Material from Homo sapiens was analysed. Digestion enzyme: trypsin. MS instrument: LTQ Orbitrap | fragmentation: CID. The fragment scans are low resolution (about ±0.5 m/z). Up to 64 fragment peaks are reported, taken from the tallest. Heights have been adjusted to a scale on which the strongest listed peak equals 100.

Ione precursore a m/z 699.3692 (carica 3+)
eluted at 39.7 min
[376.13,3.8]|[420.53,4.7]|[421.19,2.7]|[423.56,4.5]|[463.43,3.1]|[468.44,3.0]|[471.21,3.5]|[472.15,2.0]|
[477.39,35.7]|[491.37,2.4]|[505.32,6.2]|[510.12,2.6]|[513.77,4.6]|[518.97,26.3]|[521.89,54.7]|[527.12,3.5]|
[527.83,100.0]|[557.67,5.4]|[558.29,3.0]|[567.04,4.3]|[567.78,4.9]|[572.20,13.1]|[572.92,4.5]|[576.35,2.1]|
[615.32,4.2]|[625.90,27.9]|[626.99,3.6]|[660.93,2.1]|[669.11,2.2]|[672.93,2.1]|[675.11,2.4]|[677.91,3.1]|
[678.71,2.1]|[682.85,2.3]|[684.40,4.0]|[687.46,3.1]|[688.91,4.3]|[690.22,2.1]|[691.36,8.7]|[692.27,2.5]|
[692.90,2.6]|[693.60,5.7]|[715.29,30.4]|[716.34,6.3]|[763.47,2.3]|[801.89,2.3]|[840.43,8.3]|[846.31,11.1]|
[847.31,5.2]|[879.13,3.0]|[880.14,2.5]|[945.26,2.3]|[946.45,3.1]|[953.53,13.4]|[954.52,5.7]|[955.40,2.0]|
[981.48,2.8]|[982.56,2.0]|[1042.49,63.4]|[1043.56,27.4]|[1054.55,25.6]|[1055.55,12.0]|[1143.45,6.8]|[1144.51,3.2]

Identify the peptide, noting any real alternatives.
(+229.16)-IQSGPQITPVMPENAER [very strong, 99%]

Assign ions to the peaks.
527.83 = b8++; 1042.49 = y9; 521.89 = y9++; 477.39 = b7++; 715.29 = y6; 625.90 = b10++; 1043.56 = y9 iso1; 518.97 = b8-H2O++; 1054.55 = b8; 953.53 = b7; 572.20 = y10++; 1055.55 = b8 iso1; 846.31 = y7; 691.36 = b11++; 840.43 = b6; 1143.45 = y10; 716.34 = y6 iso1; 954.52 = b7 iso1; 847.31 = y7 iso1; 615.32 = b4; 1144.51 = y10 iso1; 558.29 = b3; 692.90 = y12++